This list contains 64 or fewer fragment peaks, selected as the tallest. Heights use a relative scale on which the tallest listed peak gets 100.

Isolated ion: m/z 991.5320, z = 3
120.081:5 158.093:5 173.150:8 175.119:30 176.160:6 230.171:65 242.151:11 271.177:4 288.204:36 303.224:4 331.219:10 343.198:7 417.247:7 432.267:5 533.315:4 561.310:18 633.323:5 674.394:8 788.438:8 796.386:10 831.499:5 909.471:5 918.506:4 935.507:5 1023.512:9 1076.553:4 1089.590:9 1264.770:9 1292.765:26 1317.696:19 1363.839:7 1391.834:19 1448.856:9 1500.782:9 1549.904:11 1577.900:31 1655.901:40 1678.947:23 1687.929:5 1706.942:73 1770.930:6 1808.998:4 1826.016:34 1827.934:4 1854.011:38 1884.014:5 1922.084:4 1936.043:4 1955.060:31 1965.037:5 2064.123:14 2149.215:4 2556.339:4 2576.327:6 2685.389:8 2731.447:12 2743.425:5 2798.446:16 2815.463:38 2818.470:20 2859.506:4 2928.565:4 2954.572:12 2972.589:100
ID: LQTMK(+229.16)EELDFQK(+229.16)NIYSEELR
Match confidence: high, 99%
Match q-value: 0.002
Taxon: Homo sapiens
Measured neutral mass: 2971.574 Da
Order taken from the database: M4-K5, F10-K12, S16-E17
Annotation:
120.081 5 F immonium
158.093 5 y1-NH3
173.150 8 ?
175.119 30 y1
176.160 6 ?
230.171 65 intact tag
242.151 11 b2
271.177 4 y2-NH3
288.204 36 y2
303.224 4 ?
331.219 10 ?
343.198 7 b3
417.247 7 y3
432.267 5 ?
533.315 4 ?
561.310 18 ?
633.323 5 y5
674.394 8 ?
788.438 8 ?
796.386 10 y6
831.499 5 b5
909.471 5 y7
918.506 4 ?
935.507 5 ?
1023.512 9 y8
1076.553 4 ?
1089.590 9 b7
1264.770 9 ?
1292.765 26 ?
1317.696 19 b9
1363.839 7 ?
1391.834 19 ?
1448.856 9 ?
1500.782 9 ?
1549.904 11 ?
1577.900 31 ?
1655.901 40 y11
1678.947 23 ?
1687.929 5 ?
1706.942 73 ?
1770.930 6 y12
1808.998 4 ?
1826.016 34 ?
1827.934 4 ?
1854.011 38 ?
1884.014 5 y13
1922.084 4 ?
1936.043 4 ?
1955.060 31 ?
1965.037 5 ?
2064.123 14 b13
2149.215 4 ?
2556.339 4 b17
2576.327 6 ?
2685.389 8 b18
2731.447 12 y18
2743.425 5 ?
2798.446 16 ?
2815.463 38 ?
2818.470 20 ?
2859.506 4 y19
2928.565 4 ?
2954.572 12 ?
2972.589 100 parent

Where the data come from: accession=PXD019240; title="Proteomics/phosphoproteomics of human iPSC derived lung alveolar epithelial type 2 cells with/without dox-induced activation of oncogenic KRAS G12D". The sample originates from Homo sapiens. Protease: trypsin. For these measurements the instrument was Q Exactive HF-X. Where isotope peaks gave a fragment's charge, it was converted to its singly charged m/z.